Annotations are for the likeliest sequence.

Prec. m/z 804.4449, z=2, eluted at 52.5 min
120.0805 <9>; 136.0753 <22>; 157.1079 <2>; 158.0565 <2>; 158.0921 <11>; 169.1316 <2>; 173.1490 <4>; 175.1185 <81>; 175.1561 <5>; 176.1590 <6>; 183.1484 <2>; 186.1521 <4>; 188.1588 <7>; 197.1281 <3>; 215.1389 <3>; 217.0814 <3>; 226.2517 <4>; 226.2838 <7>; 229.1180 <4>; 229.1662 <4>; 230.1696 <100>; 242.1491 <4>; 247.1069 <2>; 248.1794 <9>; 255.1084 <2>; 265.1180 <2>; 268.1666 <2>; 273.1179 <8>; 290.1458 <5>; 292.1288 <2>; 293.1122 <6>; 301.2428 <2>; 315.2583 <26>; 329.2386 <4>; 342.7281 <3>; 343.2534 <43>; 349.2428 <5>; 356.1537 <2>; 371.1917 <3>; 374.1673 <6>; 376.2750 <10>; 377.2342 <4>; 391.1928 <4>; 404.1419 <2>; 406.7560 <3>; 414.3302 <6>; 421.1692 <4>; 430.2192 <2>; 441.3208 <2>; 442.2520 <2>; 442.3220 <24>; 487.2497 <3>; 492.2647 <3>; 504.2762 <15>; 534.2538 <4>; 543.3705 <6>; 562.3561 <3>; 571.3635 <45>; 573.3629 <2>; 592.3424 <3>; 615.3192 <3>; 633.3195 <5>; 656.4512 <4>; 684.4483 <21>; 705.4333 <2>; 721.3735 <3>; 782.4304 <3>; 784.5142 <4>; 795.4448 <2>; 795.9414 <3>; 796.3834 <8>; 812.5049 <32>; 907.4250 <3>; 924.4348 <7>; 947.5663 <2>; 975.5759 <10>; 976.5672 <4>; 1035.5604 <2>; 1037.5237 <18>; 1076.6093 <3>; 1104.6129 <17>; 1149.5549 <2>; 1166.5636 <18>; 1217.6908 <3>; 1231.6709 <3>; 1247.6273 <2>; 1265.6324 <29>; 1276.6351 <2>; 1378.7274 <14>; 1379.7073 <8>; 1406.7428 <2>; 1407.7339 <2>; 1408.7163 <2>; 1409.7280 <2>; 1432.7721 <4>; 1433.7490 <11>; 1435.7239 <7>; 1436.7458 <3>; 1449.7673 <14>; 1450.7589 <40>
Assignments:
y1 175.1185
y2 290.1458
y3 391.1928
y4 504.2762
y5 633.3195
y6 796.3834
y7 924.4348
y8 1037.5237
y9 1166.5636
y10 1265.6324
b1 343.2534
b2 442.3220
b3 571.3635
b4 684.4483
b5 812.5049
b6 975.5759
b7 1104.6129
b8 1217.6908
y1-H2O 157.1079
y1-NH3 158.0921
y2-NH3 273.1179
y3-NH3 374.1673
y4-NH3 487.2497
y10-H2O 1247.6273
a1 315.2583
a2 414.3302
a3 543.3705
a4 656.4512
a5 784.5142
a7 1076.6093
precursor-H2O++ 795.4448
internal-LT-H2O 197.1281
internal-LT 215.1389
internal-TD 217.0814
internal-VE 229.1180
internal-IQ 242.1491
internal-YE-CO 265.1180
internal-QY 292.1288
internal-YE 293.1122
internal-EIQ 371.1917
internal-QYE 421.1692
internal-EIQY 534.2538
imm. Y 136.0753
cleaved tag 230.1696
precursor-H2O++ iso1 795.9414
Call: (+229.16)-LVEIQYELTDR
Estimated confidence: very strong
Formula: C69[13C]4H119N16[15N]O23
Precursor error: -1.0 ppm
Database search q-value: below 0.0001
Protein: ARF GTPase-activating protein GIT2 (GIT2, Q14161)
Location: 219-229
Organism: Homo sapiens
Observed mass: 1606.875 Da

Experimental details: Taxonomy: Homo sapiens. Recorded for this sample: strain: SaOS-2; material: osteosarcoma cells; tmt mix: MST4 overexpression and empty vector control, three replicates each. Digest: trypsin. Data were collected with HCD fragmentation on Orbitrap Fusion.